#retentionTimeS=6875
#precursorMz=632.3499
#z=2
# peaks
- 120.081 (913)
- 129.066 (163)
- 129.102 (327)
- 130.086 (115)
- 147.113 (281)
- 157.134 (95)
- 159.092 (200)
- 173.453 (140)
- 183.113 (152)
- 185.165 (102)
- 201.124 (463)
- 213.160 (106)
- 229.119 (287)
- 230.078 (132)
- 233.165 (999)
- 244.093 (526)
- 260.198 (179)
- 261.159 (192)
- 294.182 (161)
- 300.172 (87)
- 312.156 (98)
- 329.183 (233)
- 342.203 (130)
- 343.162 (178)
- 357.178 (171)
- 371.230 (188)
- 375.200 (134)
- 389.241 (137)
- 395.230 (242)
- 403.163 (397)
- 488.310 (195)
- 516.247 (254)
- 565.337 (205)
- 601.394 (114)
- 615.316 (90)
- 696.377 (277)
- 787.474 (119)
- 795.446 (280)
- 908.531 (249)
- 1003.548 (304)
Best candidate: FISEWLVELK
Posterior probability: 90%
Close rivals: nothing close
PTMs: none; Elemental formula: C62H94N12O16; Error: -4.6 ppm; Matched intensity: 65%; Bond coverage: 7 of 9; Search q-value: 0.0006; Order not fixed by the main ion series: F1-I2, S3-E4
Peak assignments:
- 147.113: y1
- 260.198: y2
- 389.241: y3
- 488.310: y4
- 601.394: y5
- 787.474: y6
- 1003.548: y8
- 261.159: b2
- 129.102: y1-H2O
- 130.086: y1-NH3
- 371.230: y3-H2O
- 233.165: a2
- 183.113: int. IS-H2O
- 185.165: int. LV-CO
- 201.124: int. IS
- 213.160: int. LV
- 229.119: int. VE
- 300.172: int. WL
- 342.203: int. LVE
- 403.163: int. SEW
- 516.247: int. ISEW
- 120.081: imm. F
- 159.092: imm. W

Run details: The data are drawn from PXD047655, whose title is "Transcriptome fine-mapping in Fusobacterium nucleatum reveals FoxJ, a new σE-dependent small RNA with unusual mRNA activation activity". Organism(s): Fusobacterium nucleatum subsp. nucleatum ATCC 23726. Conditions of this sample: strain: ATCC 23726; material: cells; genome: NZ_CP028109.1. Proteolytic enzyme: trypsin. Recorded with HCD fragmentation (instrument: Orbitrap Fusion).